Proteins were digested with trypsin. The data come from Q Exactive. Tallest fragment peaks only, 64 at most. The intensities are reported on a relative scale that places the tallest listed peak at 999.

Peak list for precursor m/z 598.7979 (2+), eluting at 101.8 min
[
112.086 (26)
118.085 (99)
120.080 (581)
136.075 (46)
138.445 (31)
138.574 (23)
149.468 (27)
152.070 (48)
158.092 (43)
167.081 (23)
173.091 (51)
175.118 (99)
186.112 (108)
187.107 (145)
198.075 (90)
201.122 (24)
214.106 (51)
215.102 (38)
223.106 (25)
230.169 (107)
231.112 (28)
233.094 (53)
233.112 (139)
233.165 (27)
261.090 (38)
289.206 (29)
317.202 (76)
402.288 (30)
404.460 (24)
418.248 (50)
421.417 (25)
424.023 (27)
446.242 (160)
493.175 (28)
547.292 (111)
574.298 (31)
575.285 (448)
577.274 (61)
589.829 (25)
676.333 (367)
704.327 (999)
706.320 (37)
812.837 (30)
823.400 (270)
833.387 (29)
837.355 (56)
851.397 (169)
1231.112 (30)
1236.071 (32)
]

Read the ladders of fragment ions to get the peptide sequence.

Precursor (2+) at m/z 598.7979: neutral mass 1195.581 Da.

b ladder, starting at 1.007 for a proton, read from the N-terminus:
b1 317.202: +316.195 = S with the terminal +229.16
b2 446.242: +129.040 = E
b3 575.285: +129.043 = E
b4 704.327: +129.042 = E
b5 851.397: +147.070 = F
From the last b ion up to MH+ less water: 327.18 = a gap, not read here

These singly charged ions give only part of the sequence: (+229.16)-SEEEF<gap 327.18>.

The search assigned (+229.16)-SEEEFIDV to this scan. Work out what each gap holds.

327.18 = IDV (calculated 327.179)
Total: 1195.581 Da calculated, 1195.581 Da from the precursor.

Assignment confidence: 0.99
Identified fragments: 118.085 y1, 120.080 imm F, 215.102 y2-H2O, 230.169 tag ion, 233.112 y2, 289.206 a1, 317.202 b1, 418.248 a2, 446.242 b2, 547.292 a3, 575.285 b3, 676.333 a4, 704.327 b4, 823.400 a5, 833.387 b5-H2O, 851.397 b5